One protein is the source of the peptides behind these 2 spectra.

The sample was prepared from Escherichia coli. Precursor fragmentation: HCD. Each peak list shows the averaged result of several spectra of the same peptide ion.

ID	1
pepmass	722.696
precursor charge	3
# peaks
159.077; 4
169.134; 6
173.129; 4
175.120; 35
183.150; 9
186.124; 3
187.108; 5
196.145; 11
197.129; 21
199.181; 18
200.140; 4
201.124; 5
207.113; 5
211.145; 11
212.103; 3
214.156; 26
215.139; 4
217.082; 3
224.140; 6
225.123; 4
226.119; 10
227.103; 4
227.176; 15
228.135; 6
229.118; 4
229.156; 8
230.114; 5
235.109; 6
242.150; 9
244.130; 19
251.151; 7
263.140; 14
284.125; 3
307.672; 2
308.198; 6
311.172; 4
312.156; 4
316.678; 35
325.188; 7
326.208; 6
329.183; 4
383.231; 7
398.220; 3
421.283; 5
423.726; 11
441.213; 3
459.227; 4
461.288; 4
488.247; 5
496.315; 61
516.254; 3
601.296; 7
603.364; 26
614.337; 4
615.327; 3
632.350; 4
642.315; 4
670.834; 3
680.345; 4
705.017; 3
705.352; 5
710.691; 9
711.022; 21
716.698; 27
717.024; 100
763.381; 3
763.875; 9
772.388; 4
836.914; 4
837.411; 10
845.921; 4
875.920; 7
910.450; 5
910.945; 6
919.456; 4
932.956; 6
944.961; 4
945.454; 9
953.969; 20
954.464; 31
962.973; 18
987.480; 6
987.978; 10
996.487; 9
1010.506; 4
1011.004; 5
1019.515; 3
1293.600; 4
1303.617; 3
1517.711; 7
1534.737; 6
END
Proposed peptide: QLSFFWRPEEVDVSRDR (99%)
Fragment ions:
  173.129 internal-LS-CO
  175.120 y1
  187.108 internal-VS
  201.124 internal-LS
  207.113 internal-SF-CO
  214.156 a2
  224.140 b2-H2O
  225.123 b2-NH3
  227.103 internal-PE
  229.118 internal-EV
  235.109 internal-SF
  242.150 b2
  307.672 y5-H2O(2+)
  311.172 b3-H2O
  312.156 b3-NH3
  316.678 y5(2+)
  329.183 b3
  423.726 y7(2+)
  459.227 b4-NH3
  488.247 y8(2+)
  516.254 y4-NH3
  601.296 y10(2+)
  614.337 y5-H2O
  615.327 y5-NH3
  632.350 y5
  642.315 y15(3+)
  670.834 y11-NH3(2+)
  716.698 parent-H2O(3+)
  717.024 parent-NH3(3+)
  763.381 y12-H2O(2+)
  763.875 y12-NH3(2+)
  772.388 y12(2+)
  836.914 y13-H2O(2+)
  837.411 y13-NH3(2+)
  845.921 y13(2+)
  910.450 y14-H2O(2+)
  910.945 y14-NH3(2+)
  919.456 y14(2+)
  953.969 y15-H2O(2+)
  954.464 y15-NH3(2+)
  962.973 y15(2+)
  987.480 b16-H2O(2+)
  987.978 b16-NH3(2+)
  996.487 b16(2+)
  1010.506 y16-H2O(2+)
  1011.004 y16-NH3(2+)
  1019.515 y16(2+)
  1303.617 b10-NH3
  1517.711 b12-NH3
  1534.737 b12

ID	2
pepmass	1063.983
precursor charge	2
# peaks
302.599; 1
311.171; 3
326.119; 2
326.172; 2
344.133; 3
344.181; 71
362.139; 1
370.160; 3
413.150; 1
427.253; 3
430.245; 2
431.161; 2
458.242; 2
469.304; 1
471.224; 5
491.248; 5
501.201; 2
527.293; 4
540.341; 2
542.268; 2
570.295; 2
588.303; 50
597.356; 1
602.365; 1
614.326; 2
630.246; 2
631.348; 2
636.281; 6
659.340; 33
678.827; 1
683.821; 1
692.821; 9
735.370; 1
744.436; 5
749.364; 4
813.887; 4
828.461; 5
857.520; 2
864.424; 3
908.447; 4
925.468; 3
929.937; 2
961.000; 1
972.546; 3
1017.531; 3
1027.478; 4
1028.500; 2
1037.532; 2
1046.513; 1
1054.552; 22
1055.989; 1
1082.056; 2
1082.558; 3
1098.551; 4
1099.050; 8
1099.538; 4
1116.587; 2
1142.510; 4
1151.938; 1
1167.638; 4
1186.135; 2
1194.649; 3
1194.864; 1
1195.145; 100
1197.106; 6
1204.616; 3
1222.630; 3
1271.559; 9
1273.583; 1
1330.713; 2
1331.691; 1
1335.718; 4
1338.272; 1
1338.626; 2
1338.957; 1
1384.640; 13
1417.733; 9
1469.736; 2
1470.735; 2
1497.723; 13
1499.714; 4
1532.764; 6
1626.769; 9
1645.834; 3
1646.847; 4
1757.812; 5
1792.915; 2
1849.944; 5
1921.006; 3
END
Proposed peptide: RAEGISSYYDELIEMTSY (99%)
Fragment ions:
  370.160 y3
  501.201 y4
  527.293 b5
  614.326 b6
  630.246 y5
  636.281 b11(2+)
  683.821 b12-H2O(2+)
  692.821 b12(2+)
  749.364 b13(2+)
  813.887 b14(2+)
  864.424 b8
  929.937 b16(2+)
  1027.478 b9
  1142.510 b10
  1271.559 b11
  1384.640 b12
  1469.736 a13
  1470.735 a13 iso1
  1497.723 b13
  1626.769 b14
  1757.812 b15

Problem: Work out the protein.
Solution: Ribonucleoside-diphosphate reductase 1 subunit beta (nrdB, P69924).

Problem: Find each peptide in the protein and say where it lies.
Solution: QLSFFWRPEEVDVSRDR (44-60), RAEGISSYYDELIEMTSY (150-167).

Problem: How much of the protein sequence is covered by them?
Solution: 35 out of 376 residues (9%).